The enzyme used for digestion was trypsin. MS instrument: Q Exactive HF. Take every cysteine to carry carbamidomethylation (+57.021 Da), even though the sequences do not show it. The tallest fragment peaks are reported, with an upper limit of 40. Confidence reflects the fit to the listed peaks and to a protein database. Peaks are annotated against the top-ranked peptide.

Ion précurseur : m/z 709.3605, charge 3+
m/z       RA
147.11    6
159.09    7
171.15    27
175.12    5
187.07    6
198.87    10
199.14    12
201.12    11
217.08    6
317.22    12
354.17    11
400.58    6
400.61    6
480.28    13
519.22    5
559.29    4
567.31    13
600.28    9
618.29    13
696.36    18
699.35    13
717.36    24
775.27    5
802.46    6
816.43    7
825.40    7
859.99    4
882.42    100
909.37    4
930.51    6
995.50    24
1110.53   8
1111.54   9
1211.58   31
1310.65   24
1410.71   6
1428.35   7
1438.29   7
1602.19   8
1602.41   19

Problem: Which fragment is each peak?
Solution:
| m/z | ion |
|---|---|
| 147.11 | y1 |
| 317.22 | y3 |
| 480.28 | y4 |
| 567.31 | y5 |
| 696.36 | y6 |
| 825.40 | y7 |
| 882.42 | y8 |
| 995.50 | y9 |
| 1110.53 | y10 |
| 1211.58 | y11 |
| 1310.65 | y12 |
| 199.14 | b2 |
| 717.36 | b7 |
| 816.43 | b8 |
| 699.35 | b7-H2O |
| 171.15 | a2 |
| 187.07 | int. GE |
| 201.12 | int. VT |
| 217.08 | int. TD |

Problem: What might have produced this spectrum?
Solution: VVSASCIVVTDIGEESYGLK, probability 0.99